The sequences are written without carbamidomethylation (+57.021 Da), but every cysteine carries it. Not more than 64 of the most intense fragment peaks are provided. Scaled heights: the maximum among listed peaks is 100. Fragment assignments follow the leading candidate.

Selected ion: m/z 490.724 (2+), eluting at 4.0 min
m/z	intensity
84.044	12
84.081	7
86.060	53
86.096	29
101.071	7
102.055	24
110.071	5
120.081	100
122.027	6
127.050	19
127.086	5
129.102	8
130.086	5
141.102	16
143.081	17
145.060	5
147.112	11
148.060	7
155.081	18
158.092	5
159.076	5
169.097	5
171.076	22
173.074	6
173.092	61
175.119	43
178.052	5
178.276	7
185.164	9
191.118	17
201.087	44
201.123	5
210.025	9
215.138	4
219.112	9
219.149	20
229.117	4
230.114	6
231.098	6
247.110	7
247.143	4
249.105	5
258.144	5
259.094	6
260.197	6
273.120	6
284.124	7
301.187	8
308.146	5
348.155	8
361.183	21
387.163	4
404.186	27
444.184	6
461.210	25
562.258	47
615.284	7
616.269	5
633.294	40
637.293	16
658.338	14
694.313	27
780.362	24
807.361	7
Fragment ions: 175.12 [y1 +R] | 404.19 [y3 +ND] | 461.21 [y4 +G] | 562.26 [y5 +T] | 633.29 [y6 +A] | 780.36 [y7 +F] | 201.09 [b2 +AE] | 348.16 [b3 +F] | 158.09 [y1-NH3] | 273.12 [y2-NH3] | 387.16 [y3-NH3] | 444.18 [y4-NH3] | 615.28 [y6-H2O] | 616.27 [y6-NH3] | 308.15 [y6-H2O 2+] | 173.09 [a2] | 159.08 [TG internal] | 191.12 [FA-CO internal] | 219.11 [FA internal] | 230.11 [ATG internal] | 84.04 [immonium E-H2O] | 102.06 [immonium E] | 120.08 [immonium F]
Putative peptide: AEFATGNDR
Assignment confidence: 99%
Next best: none in contention
PTMs: none; Theoretical neutral mass: 979.4359 Da; Cleavages seen: 6 of 8; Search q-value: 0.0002; Protein's organism: Homo sapiens; Observed mass: 979.433 Da; Stretches of unproven order: A1-E2, N7-D8

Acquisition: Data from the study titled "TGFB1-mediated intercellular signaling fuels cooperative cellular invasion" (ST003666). Sample species: Homo sapiens. Sample conditions: material: conditioned medium; strain: leader subpopulation. enzyme=trypsin. MS instrument: Thermo Orbitrap Fusion Lumos Tribrid | fragmentation: HCD.